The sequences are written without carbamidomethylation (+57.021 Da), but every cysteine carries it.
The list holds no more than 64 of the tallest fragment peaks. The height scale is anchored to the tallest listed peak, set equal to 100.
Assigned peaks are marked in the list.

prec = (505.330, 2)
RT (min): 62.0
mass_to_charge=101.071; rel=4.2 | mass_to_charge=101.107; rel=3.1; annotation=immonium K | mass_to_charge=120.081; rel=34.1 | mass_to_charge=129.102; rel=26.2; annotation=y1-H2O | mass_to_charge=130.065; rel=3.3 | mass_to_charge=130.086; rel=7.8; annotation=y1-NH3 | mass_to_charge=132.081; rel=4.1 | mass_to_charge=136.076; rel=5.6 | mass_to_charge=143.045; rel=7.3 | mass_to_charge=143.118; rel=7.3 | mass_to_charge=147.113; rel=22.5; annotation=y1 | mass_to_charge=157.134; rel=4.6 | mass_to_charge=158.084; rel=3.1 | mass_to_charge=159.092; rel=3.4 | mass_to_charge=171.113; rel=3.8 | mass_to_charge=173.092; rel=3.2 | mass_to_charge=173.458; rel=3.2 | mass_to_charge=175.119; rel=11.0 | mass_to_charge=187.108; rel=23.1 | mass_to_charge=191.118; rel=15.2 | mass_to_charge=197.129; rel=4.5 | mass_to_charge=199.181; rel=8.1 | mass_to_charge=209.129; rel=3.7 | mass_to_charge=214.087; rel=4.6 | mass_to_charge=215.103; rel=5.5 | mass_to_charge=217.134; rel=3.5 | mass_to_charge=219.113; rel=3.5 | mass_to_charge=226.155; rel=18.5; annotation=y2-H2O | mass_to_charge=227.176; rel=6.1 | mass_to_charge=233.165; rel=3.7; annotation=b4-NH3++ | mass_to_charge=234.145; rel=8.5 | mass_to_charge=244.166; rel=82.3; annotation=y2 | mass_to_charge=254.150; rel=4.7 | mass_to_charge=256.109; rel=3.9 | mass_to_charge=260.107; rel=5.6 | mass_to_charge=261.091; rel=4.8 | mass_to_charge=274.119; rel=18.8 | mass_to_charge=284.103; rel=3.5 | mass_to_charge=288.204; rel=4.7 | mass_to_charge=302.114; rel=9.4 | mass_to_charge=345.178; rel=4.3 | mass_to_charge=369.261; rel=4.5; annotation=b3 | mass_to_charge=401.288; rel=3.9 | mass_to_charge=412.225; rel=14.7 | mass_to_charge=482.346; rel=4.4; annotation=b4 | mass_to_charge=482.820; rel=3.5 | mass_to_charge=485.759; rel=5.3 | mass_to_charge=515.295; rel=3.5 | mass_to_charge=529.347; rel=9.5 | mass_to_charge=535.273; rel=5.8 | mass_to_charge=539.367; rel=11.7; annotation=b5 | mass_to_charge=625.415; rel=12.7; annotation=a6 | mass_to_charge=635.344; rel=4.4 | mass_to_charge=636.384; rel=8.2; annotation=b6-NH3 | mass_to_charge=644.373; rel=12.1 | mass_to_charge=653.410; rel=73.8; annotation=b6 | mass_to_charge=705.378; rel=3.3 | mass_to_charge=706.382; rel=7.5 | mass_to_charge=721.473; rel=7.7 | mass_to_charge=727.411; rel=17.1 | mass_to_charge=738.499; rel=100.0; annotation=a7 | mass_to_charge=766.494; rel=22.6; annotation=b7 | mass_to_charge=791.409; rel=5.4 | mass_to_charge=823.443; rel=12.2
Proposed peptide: RLVIGNIPK [0.99]
PTMs: none
Calculated monoisotopic mass: 1008.6444 Da
Explained intensity: 53%
Bonds covered: 6 of 8
Protein: ParB/Sulfiredoxin domain-containing protein (HMPREF0397_1791, D5RF06)
Location: 21-29
Taxon: Fusobacterium nucleatum
Stretches of unproven order: R1-V3
Looks chimeric with: AFM[+15.9949]DQIIR, 2+, precursor 505.26. Ions: y1 175.119, b2 219.113, y2 288.204, y3 401.288, y4 529.347, y5 644.373, y6 791.409

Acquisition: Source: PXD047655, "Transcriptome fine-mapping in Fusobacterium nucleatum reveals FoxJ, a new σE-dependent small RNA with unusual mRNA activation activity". Species of origin: Fusobacterium nucleatum subsp. nucleatum ATCC 23726. Sample conditions: strain: ATCC 23726; material: cells; genome: NZ_CP028109.1. Peptides were generated by digestion with trypsin. Run on Orbitrap Fusion, fragmented with HCD.